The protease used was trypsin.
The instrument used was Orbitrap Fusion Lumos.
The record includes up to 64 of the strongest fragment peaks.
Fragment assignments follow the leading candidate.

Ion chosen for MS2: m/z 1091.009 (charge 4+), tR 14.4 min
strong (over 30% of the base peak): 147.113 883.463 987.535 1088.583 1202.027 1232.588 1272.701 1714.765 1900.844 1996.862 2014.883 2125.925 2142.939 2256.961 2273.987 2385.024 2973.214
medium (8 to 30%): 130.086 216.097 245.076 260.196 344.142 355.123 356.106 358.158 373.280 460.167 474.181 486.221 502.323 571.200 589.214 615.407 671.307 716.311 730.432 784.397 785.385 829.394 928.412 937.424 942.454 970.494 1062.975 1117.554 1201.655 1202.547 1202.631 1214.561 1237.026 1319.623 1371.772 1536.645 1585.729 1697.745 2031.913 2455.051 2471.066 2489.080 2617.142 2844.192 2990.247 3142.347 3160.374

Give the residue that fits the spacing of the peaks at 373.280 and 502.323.
The interval measures 129.043 and matches glutamate (E), residue mass 129.043.

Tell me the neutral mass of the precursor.
4360.007 Da = 4 × (m/z − 1.00728).

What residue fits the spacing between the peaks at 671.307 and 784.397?
Gap 113.090: leucine or isoleucine (L/I), residue mass 113.084.

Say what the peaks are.
147.11,y1
260.20,y2
373.28,y3
502.32,y4
615.41,y5
730.43,y6
987.54,y8
1088.58,y9
1272.70,y11
1371.77,y12
671.31,b5
784.40,b6
883.46,b7
970.49,b8
1117.55,b9
1232.59,b10
1319.62,b11
1585.73,b13
1714.77,b14
1900.84,b15
2014.88,b16
2142.94,b17
2273.99,b18
2489.08,b20
2617.14,b21
2990.25,b24
3160.37,b26
130.09,y1-NH3
1697.75,b14-NH3
1996.86,b16-H2O
2125.93,b17-NH3
1062.98,b17-H2O(2+)
2256.96,b18-NH3
2385.02,b19-NH3
2471.07,b20-H2O
2844.19,b23-NH3
2973.21,b24-NH3
1536.65,b25-NH3(2+)
3142.35,b26-H2O
216.10,int. QS
245.08,int. ED
344.14,int. DEV
358.16,int. DLE
460.17,int. SQED
474.18,int. TEQD
486.22,int. EQDL

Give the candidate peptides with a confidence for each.
1) QREEQLVSFDSHEEWNQMQSQEDEVAITEQDLELIK (confidence 0.99)

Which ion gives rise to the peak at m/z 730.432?
That peak, m/z 730.432, is y6: the last 6 residues (DLELIK), charge 1+.

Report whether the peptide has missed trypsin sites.
The missed-cleavage count is 1, with no cut after R2.

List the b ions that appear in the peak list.
b5, b6, b7, b8, b9, b10, b11, b13, b14, b15, b16, b17, b18, b20, b21, b24 and b26.